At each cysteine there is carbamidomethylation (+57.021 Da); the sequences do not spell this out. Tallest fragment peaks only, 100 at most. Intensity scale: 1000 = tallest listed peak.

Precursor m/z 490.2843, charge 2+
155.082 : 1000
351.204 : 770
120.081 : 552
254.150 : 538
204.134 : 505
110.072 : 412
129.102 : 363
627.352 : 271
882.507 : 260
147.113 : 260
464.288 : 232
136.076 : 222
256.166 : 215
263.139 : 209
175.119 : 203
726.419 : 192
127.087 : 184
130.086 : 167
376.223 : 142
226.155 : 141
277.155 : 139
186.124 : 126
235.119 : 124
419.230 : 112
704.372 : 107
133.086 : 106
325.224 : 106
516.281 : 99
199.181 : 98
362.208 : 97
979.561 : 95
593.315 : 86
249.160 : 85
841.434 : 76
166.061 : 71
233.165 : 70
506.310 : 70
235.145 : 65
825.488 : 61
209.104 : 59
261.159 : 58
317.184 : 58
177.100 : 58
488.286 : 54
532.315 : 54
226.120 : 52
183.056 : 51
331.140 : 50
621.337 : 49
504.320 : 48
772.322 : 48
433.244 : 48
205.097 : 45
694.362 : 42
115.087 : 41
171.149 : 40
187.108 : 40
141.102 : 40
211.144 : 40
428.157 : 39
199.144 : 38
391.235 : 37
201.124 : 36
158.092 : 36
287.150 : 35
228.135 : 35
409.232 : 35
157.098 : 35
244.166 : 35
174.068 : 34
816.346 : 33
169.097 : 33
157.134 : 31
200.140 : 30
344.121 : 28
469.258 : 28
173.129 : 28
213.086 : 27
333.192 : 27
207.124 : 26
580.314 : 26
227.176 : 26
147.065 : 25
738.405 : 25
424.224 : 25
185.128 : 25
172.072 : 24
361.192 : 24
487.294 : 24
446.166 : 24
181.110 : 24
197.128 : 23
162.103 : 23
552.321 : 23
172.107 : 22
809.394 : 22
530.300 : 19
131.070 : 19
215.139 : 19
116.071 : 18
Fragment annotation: 147.113 = y1 +K, 204.134 = y2 +G, 351.204 = y3 +F, 464.288 = y4 +L, 627.352 = y5 +Y, 726.419 = y6 +V, 825.488 = y7 +V, 882.507 = y8 +G, 155.082 = b2 +PG, 254.150 = b3 +V, 516.281 = b5 +VY, 129.102 = y1-H2O, 130.086 = y1-NH3, 186.124 = y2-H2O, 187.108 = y2-NH3, 333.192 = y3-H2O, 433.244 = y8-NH3++, 127.087 = a2, 226.155 = a3, 488.286 = a5, 979.561 = prec, 157.098 = internal GV, 171.149 = internal VV-CO, 177.100 = internal FG-CO, 199.144 = internal VV, 205.097 = internal FG, 233.165 = internal LF-CO, 235.145 = internal VY-CO, 249.160 = internal YL-CO, 256.166 = internal GVV, 261.159 = internal LF, 263.139 = internal VY, 277.155 = internal YL, 362.208 = internal VVY, 376.223 = internal VYL, 419.230 = internal GVVY, 424.224 = internal YLF, 120.081 = imm F, 136.076 = imm Y
Best match: PGVVYLFGK [99%]
Modifications: none
Chemical formula: C49H74N10O11
Theoretical neutral mass: 978.5539 Da
Precursor error: +0.2 ppm
Bonds covered: 8 of 8
Measured neutral mass: 978.554 Da
Residues whose order the peaks leave open: none

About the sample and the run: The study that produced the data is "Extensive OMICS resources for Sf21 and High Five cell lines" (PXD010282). Organisms in this study: Spodoptera frugiperda and Trichoplusia ni. Conditions of this sample: strain: Sf21; material: cells; extract: tryptic peptides, high pH reversed-phase prefractionated; method: MaxQuant Andromeda peak list, HCD FTMS. Digested with trypsin. Fragment m/z values are singly charged equivalents where a charge could be assigned, and as recorded otherwise.